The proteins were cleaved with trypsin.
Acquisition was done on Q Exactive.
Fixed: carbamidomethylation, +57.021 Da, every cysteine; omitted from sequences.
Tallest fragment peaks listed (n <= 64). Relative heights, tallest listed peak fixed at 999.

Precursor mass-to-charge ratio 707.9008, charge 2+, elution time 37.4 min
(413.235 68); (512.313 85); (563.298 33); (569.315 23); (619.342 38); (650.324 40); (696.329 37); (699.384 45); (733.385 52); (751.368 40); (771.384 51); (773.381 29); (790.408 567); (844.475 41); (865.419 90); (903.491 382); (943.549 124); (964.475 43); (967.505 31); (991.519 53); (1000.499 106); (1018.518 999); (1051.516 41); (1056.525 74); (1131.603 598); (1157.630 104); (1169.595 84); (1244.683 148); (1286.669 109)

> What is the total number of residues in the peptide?
The peptide is 14 residues long.

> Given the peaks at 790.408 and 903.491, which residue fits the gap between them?
The spacing of 113.083 matches leucine or isoleucine (L/I), whose residue mass is 113.084.

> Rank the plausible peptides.
VALLDLGNNSISAK
Conf.: 99%

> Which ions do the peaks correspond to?
y6 (619.342), y7 (733.385), y8 (790.408), y9 (903.491), y10 (1018.518), y11 (1131.603), y12 (1244.683), b5 (512.313), y8-NH3 (773.381), y10-H2O (1000.499), parent-NH3^2 (699.384)

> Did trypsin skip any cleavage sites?
Zero missed sites.

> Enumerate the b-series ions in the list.
b5.

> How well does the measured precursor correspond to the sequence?
The expected m/z is 707.8986, making the error +3.0 ppm.